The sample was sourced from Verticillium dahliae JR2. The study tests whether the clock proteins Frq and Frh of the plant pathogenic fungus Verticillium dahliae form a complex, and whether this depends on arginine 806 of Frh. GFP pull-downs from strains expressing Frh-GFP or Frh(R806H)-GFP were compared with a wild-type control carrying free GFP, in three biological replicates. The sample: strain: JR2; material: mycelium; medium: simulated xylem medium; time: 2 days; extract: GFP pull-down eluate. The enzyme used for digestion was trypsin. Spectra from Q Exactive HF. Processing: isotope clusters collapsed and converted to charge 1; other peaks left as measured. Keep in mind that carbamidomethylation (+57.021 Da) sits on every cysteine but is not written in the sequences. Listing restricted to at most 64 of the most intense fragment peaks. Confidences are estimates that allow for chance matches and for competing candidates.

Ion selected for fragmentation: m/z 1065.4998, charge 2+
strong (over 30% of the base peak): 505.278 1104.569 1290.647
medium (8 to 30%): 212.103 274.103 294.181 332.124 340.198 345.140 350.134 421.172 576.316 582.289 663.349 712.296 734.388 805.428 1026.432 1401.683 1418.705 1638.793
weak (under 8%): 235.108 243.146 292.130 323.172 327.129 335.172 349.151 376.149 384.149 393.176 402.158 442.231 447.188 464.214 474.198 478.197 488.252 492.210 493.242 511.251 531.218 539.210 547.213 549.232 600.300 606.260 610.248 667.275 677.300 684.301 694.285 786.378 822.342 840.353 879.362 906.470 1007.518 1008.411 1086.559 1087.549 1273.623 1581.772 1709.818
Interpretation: FSDAAGYQWPTTAASAPNKF
Certainty: 99%
Formula: C98H136N24O30
Mass error: -0.2 ppm
Share of listed intensity explained: 83%
Bond coverage: 16 of 19
Protein match: Glucose-6-phosphate 1-dehydrogenase (BJF96_g4706, A0A2J8CK83)
Organism: Verticillium dahliae
Observed mass: 2128.985 Da
Residues the ladder does not order: F1-S2, P17-N18, K19-F20
Fragment annotation: int. PN 212.103 | b2 235.108 | int. NK 243.146 | int. SDA 274.103 | int. YQ 292.130 | y2 294.181 | b3-18 332.124 | int. PNK 340.198 | int. SDAA 345.140 | int. GYQ 349.151 | b3 350.134 | a4 393.176 | b4 421.172 | int. PTTAA 442.231 | a5 464.214 | b5-18 474.198 | y4-17 488.252 | b5 492.210 | y4 505.278 | b6-18 531.218 | b6 549.232 | y5 576.316 | y6 663.349 | a7 684.301 | b7-18 694.285 | b7 712.296 | y7 734.388 | y8 805.428 | b8-18 822.342 | b8 840.353 | y9 906.470 | y10 1007.518 | b9 1026.432 | y11-18 1086.559 | y11-17 1087.549 | y11 1104.569 | y12-17 1273.623 | y12 1290.647 | y13-17 1401.683 | y13 1418.705 | y14 1581.772 | y15 1638.793 | y16 1709.818